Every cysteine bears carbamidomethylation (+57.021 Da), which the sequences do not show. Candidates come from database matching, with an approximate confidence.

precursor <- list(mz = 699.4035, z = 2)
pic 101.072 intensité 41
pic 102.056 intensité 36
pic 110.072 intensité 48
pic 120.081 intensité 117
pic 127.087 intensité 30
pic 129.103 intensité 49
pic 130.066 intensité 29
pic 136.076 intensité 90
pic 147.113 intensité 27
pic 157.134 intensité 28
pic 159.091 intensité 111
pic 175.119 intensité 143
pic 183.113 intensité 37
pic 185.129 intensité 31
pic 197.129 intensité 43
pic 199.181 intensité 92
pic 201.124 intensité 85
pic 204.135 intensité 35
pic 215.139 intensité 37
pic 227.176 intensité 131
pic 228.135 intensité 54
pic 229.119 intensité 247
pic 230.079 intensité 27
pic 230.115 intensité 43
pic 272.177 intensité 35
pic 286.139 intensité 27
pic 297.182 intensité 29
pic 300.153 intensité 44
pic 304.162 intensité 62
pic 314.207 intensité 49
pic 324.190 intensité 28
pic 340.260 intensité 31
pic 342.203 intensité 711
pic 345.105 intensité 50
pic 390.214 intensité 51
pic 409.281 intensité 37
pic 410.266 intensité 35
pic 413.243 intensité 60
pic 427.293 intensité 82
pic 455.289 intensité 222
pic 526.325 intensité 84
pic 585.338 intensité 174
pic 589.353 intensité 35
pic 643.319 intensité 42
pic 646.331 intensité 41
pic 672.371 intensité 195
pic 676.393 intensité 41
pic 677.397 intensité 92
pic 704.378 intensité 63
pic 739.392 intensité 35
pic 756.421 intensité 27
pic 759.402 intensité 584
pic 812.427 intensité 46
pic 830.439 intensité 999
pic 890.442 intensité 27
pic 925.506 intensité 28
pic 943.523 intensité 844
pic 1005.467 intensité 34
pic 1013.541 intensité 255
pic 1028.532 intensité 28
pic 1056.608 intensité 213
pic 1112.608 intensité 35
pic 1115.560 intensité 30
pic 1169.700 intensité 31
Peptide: IDLLLASSPLAER (99%)
Modifications: none; Monoisotopic mass: 1396.7926 Da; Mass error: -0.1 ppm; Bond coverage: 9 of 12; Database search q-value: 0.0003; Residues whose order the peaks leave open: I1-D2, P9-A11
Fragment ions:
175.119: y1 +R
304.162: y2 +E
585.338: y5 +PLA
672.371: y6 +S
759.402: y7 +S
830.439: y8 +A
943.523: y9 +L
1056.608: y10 +L
1169.700: y11 +L
229.119: b2 +ID
342.203: b3 +L
455.289: b4 +L
812.427: y8-H2O
925.506: y9-H2O
324.190: b3-H2O
201.124: a2
314.207: a3
427.293: a4
157.134: internal LA-CO
185.129: internal LA
199.181: internal LL-CO
227.176: internal LL
340.260: internal LLL
102.056: Imm-E

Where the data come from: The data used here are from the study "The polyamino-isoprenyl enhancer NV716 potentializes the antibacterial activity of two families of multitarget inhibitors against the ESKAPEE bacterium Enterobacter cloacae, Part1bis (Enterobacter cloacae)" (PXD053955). Species: Enterobacter cloacae. Conditions of this sample: strain: ATCC 23355; material: cell lysate; extract: streptavidin enrichment of click-labelled proteins. Digest: trypsin. The experiment used Q Exactive Plus as its mass spectrometer. Where isotope peaks gave a fragment's charge, it was converted to its singly charged m/z.